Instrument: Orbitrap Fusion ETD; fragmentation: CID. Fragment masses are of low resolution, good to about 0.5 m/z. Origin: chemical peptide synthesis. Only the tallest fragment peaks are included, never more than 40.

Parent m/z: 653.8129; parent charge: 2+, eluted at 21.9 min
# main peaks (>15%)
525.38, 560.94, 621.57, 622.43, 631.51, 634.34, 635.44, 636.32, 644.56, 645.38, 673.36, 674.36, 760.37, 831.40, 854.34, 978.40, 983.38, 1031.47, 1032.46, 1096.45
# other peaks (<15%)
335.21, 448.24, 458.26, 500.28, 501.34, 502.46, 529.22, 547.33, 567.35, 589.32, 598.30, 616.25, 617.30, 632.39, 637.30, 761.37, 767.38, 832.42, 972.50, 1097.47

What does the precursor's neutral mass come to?
1305.611 Da [(m/z − 1.00728) × 2].

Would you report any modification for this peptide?
Yes - oxidation on M5 and carbamidomethylation on C11.

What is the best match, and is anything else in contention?
SVAAM[+15.9949]ASPQLC[+57.0215]R (fairly high, 90%)

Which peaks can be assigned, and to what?
m/z 335.21: y2
m/z 448.24: y3
m/z 673.36: y5
m/z 760.37: y6
m/z 831.40: y7
m/z 978.40: y8
m/z 525.38: y9(2+)
m/z 560.94: y10(2+)
m/z 547.33: b6
m/z 634.34: b7
m/z 972.50: b10
m/z 1031.47: y9-18
m/z 458.26: b5-18
m/z 529.22: b6-18
m/z 616.25: b7-18
m/z 644.56: p-18(2+)
m/z 674.36: y5 M+1
m/z 761.37: y6 M+1
m/z 832.42: y7 M+1

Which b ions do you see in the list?
b6, b7 and b10.

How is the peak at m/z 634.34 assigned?
m/z 634.34 is labelled b7, which refers to the first 7 residues (SVAAMAS), charge 1+.

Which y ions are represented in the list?
y2, y3, y5, y6, y7, y8, y9 and y10.